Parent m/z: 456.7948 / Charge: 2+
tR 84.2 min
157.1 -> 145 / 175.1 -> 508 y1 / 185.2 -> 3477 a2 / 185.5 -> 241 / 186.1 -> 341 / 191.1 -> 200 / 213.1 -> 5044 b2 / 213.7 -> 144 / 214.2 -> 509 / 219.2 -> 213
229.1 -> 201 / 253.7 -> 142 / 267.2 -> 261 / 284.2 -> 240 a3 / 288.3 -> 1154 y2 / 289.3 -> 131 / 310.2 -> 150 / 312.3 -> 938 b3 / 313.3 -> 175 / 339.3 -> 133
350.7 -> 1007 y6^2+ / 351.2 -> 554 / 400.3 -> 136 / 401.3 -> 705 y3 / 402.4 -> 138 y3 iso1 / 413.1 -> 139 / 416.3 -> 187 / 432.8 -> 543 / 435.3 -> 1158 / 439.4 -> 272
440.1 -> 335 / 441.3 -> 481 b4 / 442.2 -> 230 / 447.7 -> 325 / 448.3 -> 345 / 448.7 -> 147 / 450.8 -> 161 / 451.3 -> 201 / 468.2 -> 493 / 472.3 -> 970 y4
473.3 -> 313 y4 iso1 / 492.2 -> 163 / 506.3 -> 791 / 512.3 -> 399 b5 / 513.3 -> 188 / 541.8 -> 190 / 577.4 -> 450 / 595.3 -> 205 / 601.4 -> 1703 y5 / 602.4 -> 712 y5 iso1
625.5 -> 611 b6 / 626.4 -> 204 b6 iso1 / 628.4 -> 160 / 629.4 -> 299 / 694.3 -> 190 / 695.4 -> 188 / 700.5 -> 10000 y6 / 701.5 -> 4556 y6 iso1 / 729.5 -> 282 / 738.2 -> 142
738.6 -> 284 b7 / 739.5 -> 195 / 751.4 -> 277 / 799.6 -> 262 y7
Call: LVVEALLR
Match confidence: 0.99
Precursor error: -5.9 ppm
Source protein: NAD(P)-binding domain-containing protein (AB1Y20_013877, A0AB34IE82)
Location: 318-325
Measured neutral mass: 911.575 Da
Order not fixed by the main ion series: none

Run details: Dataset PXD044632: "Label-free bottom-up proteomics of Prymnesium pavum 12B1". The sample was obtained from Prymnesium parvum. Recorded for this sample: strain: 12B1; material: lyophilized cell pellet; extract: tryptic peptides (urea/SDS lysate). Proteolysis was carried out with trypsin. Precursors were fragmented using CID; instrument: Orbitrap Fusion. Fragment tolerance: 0.5 m/z.